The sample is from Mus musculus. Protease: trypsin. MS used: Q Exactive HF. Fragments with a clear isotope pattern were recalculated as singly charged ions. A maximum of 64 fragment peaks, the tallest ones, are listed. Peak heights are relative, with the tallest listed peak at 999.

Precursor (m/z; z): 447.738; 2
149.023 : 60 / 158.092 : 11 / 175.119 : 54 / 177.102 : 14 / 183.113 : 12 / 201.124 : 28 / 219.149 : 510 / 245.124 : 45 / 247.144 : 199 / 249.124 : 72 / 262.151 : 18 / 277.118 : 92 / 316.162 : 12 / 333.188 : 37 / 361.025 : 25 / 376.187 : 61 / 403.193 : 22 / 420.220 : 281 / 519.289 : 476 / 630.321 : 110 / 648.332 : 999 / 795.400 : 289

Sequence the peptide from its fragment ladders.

The precursor at m/z 447.738, charge 2+, has a neutral mass of 893.461 Da.

y series, read from the C-terminus, starting from water plus a proton (19.018):
y1 175.119: +156.101 = R
y2 262.151: +87.032 = S
y3 333.188: +71.037 = A
y4 420.220: +87.032 = S
y5 519.289: +99.069 = V
y6 648.332: +129.043 = E
y7 795.400: +147.068 = F
Gap from the last y ion to MH+: 99.07 = V

From a start of one proton (1.007), the b ions read from the N-terminal end:
b2 247.144: +246.137 = maybe F + V; order not shown
b3 376.187: +129.043 = E

The spectrum matches VFEVSASR, whose calculated mass is 893.461 Da.

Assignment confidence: near certain, 99%
What each peak is:
* 175.119 = y1
* 262.151 = y2
* 333.188 = y3
* 420.220 = y4
* 519.289 = y5
* 648.332 = y6
* 795.400 = y7
* 247.144 = b2
* 376.187 = b3
* 158.092 = y1-17
* 245.124 = y2-17
* 316.162 = y3-17
* 403.193 = y4-17
* 630.321 = y6-18
* 219.149 = a2
* 249.124 = internal FE-28
* 277.118 = internal FE